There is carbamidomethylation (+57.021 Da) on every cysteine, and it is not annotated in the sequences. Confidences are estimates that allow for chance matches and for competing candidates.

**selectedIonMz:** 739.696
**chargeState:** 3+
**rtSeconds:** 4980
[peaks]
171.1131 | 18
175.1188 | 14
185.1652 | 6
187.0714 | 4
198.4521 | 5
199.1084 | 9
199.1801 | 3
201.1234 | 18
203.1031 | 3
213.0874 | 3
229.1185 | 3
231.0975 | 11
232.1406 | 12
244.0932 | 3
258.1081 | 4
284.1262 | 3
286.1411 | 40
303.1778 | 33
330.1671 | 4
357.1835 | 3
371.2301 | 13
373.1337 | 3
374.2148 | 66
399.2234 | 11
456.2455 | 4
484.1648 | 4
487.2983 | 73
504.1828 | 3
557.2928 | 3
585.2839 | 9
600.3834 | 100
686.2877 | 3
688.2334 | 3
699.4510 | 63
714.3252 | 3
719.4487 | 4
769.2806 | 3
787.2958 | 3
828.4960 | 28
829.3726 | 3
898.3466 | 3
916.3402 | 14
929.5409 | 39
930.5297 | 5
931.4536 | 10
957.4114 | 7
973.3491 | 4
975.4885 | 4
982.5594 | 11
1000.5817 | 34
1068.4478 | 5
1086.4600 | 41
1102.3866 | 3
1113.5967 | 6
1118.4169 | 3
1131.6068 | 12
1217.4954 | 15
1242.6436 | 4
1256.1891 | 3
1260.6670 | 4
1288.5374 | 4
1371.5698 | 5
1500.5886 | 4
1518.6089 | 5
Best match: AVDIGEEDQEMATEVILAAGR (99%)
Modified residues: none | Matched intensity: 85% | Bonds covered: 18 of 20 | Protein match: FAD-binding domain-containing protein (SMACR_05688, A0A8S8ZU16) | Position in protein: 86-106 | Observed mass: 2216.066 Da | Order not fixed by the main ion series: A1-V2, D8-Q9
Annotation: y1 = 175.1188, y2 = 232.1406, y3 = 303.1778, y4 = 374.2148, y5 = 487.2983, y6 = 600.3834, y7 = 699.4510, y8 = 828.4960, y9 = 929.5409, y10 = 1000.5817, y12 = 1260.6670, b2 = 171.1131, b3 = 286.1411, b4 = 399.2234, b5 = 456.2455, b6 = 585.2839, b7 = 714.3252, b9 = 957.4114, b10 = 1086.4600, b11 = 1217.4954, b12 = 1288.5374, y10-H2O = 982.5594, y12-H2O = 1242.6436, b10-H2O = 1068.4478, b13-H2O = 1371.5698, a4 = 371.2301, a6 = 557.2928, int GE = 187.0714, int DI-CO = 201.1234, int TE-CO = 203.1031, int TE-H2O = 213.0874, int DI = 229.1185, int TE = 231.0975, int DQ = 244.0932, int QE = 258.1081, int TEV = 330.1671, int EDQ = 373.1337

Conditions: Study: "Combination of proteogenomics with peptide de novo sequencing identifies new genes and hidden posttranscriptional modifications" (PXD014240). The sample under study is from Sordaria macrospora. Peptides were generated by digestion with trypsin.